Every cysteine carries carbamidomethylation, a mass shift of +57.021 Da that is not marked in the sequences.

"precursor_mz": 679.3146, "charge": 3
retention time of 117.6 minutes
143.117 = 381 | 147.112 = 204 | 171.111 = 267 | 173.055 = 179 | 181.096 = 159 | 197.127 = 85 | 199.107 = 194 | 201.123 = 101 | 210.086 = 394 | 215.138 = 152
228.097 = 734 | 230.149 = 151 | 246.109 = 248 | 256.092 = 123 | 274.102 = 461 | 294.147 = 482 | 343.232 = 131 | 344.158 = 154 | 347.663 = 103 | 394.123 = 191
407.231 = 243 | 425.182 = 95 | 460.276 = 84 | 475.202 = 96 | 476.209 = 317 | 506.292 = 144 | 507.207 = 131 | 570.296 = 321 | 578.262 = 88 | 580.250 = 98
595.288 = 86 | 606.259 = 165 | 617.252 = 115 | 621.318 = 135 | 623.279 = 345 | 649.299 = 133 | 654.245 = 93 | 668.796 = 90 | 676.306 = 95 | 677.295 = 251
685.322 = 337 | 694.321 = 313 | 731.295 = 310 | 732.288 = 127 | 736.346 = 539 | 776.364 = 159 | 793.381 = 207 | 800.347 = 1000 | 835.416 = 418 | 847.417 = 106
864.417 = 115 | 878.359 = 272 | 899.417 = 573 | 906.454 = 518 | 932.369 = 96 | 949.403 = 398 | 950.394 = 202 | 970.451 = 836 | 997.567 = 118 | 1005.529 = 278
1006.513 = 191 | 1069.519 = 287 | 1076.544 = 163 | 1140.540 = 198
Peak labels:
143.117 internal AV-CO
147.112 y(1)
171.111 internal AV
173.055 b(2)
181.096 internal TP-H2O
199.107 internal TP
230.149 y(2)-CH4SO
246.109 a(3)
256.092 b(3)-H2O
274.102 b(3)
294.147 y(2)
343.232 y(3)-CH4SO
394.123 internal DDY
407.231 y(3)
425.182 internal YNF
476.209 internal PTYN
506.292 y(4)-CH4SO
507.207 internal DDYL
570.296 y(4)
617.252 b(6)-H2O
621.318 y(5)-CH4SO
623.279 internal PTYNF
685.322 y(5)
694.321 internal PTYNFA
731.295 b(7)-H2O
732.288 b(7)-NH3
736.346 y(6)-CH4SO
800.347 y(6)
835.416 y(7)-CH4SO
878.359 b(8)-H2O
899.417 y(7)
906.454 y(8)-CH4SO
949.403 b(9)-H2O
950.394 b(9)-NH3
970.451 y(8)
1005.529 y(9)-CH4SO
1069.519 y(9)
Best hit: DGTPTYNFAVAVDDYLM[+15.9949]K
Match confidence: 99%
Modifications: oxidation on M17; Molecular formula: C91H134N20O31S; Error: -1.2 ppm; Share of listed intensity explained: 72%; Bonds covered: 11 of 17; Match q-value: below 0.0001; Taxon: Bacillus atrophaeus; Neutral mass: 2034.922 Da; Residues the ladder does not order: D1-G2, P4-A9

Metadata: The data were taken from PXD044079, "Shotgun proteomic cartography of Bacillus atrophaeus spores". organism=Bacillus atrophaeus ATCC 9372. Conditions of this sample: strain: ATCC 9372; material: spores; extract: SDS-PAGE single band, trypsin digest. Cleaved with trypsin. Source instrument: Q Exactive HF.